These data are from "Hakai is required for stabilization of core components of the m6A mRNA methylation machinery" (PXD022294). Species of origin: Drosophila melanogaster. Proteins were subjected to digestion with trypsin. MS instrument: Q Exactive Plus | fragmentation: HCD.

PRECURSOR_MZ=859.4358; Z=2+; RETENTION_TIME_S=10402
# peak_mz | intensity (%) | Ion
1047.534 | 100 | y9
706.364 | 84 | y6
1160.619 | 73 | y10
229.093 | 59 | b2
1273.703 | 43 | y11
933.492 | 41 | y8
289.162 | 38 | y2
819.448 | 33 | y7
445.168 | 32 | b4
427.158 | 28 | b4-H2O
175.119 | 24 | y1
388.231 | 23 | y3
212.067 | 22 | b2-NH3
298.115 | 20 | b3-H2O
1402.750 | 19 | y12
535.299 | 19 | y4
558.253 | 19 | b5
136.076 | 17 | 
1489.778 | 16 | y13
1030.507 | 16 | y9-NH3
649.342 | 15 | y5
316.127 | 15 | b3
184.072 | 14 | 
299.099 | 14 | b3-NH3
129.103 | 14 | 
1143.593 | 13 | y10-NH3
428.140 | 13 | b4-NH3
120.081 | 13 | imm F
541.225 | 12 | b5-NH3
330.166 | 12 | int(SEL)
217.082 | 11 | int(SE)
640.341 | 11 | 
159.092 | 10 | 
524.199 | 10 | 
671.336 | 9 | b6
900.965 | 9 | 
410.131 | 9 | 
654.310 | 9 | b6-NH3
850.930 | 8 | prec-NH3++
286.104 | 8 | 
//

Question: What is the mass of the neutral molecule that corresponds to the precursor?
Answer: In daltons, 1716.857, from (m/z − 1.00728) × 2.

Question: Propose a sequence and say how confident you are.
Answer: {"NNSELLNNLGNFVNR": "99%"}

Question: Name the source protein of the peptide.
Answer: Methionine--tRNA ligase, cytoplasmic (MetRS, A1ZBE9), residues 634 to 648.

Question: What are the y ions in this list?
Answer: y1, y2, y3, y4, y5, y6, y7, y8, y9, y10, y11, y12 and y13.

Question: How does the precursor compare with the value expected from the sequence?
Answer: The deviation from the calculated m/z of 859.4344 is +1.6 ppm.